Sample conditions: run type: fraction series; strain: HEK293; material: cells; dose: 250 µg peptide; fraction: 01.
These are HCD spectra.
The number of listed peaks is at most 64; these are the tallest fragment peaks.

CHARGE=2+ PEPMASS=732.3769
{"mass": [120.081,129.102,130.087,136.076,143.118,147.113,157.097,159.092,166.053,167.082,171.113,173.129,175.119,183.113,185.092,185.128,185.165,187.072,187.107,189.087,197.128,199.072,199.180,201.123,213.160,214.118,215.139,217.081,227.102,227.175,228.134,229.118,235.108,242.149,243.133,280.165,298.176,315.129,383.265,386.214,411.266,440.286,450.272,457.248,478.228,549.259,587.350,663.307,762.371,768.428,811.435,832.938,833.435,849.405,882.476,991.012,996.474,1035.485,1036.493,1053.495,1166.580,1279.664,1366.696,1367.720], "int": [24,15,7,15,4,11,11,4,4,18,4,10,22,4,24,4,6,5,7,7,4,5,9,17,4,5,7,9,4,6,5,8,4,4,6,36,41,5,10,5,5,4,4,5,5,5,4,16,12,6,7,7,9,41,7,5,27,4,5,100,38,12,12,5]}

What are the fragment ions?
y1 +R: 175.12
y4 +SSE: 478.23
y5 +A: 549.26
y6 +N: 663.31
y7 +V: 762.37
y8 +S: 849.41
y9 +F: 996.47
y10 +G: 1053.50
y11 +L: 1166.58
y12 +L: 1279.66
y13 +S: 1366.70
b2 +PS: 185.09
b3 +L: 298.18
y10-H2O: 1035.49
b2-H2O: 167.08
b3-H2O: 280.17
b5-H2O: 450.27
a2: 157.10
internal LG-CO: 143.12
internal LG: 171.11
internal SL-CO: 173.13
internal SL-H2O: 183.11
internal SV: 187.11
internal SE-CO: 189.09
internal SE-H2O: 199.07
internal LL-CO: 199.18
internal SL: 201.12
internal VN: 214.12
internal SE: 217.08
internal LL: 227.18
internal FS: 235.11
F immonium: 120.08
y10-H2O+i: 1036.49

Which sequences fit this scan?
PSLLGFSVNASSER
Probability correct: 99%

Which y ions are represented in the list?
y1, y4, y5, y6, y7, y8, y9, y10, y11, y12 and y13.